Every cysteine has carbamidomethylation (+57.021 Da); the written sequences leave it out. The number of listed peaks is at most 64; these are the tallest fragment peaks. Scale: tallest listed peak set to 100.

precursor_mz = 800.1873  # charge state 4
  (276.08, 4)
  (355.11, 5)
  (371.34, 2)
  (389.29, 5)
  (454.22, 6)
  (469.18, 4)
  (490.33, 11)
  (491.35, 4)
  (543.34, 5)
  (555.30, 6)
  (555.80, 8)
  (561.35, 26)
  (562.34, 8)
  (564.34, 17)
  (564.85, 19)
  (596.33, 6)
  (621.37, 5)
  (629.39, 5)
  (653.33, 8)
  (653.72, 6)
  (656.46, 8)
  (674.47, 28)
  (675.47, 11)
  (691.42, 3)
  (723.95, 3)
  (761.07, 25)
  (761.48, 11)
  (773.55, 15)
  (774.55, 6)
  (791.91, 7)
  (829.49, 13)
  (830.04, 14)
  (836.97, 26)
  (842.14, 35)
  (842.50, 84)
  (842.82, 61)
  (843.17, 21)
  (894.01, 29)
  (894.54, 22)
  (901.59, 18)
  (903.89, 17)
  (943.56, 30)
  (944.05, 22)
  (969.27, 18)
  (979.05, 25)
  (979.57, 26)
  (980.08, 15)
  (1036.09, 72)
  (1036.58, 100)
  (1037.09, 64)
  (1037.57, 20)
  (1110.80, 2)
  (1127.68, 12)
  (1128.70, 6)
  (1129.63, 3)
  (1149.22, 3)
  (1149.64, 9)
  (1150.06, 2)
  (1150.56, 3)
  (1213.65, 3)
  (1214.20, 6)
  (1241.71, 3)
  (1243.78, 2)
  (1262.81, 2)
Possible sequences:
1. RGPGLVTGADIIAEHGIEVANPEQVIATLTR [secure]
PTMs: none; Elemental formula: C139H233N41O45; Calculated mass: 3196.7204 Da; Matched intensity: 42%; Backbone bonds with an ion: 12 of 30; Taxon: Acidithiobacillus caldus; Measured neutral mass: 3196.720 Da; Residues whose order the peaks leave open: R1-I17, P22-E23, T30-R31
Marked peaks: y2 (276.08), y3-H2O (371.34), y3 (389.29), y4 (490.33), y4 iso1 (491.35), y5-H2O (543.34), y5 (561.35), y10++ (564.34), y11++ (621.37), y6-H2O (656.46), y6 (674.47), y6 iso1 (675.47), y7 (773.55), y7 iso1 (774.55), b17++ (829.49), b25+++ (842.50), b18++ (894.01), y8 (901.59), b27+++ (903.89), b19++ (943.56), b20++ (979.05), b21++ (1036.09), y10 (1127.68), b23++ (1149.22), y11 (1241.71)

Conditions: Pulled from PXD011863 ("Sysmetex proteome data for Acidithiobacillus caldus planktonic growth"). Sample: Acidithiobacillus caldus. Experimental condition: material: planktonic cells. Proteins were digested with trypsin. What were the spectra measured on? LTQ Orbitrap Elite. The fragment scans are low resolution (about ±0.5 m/z).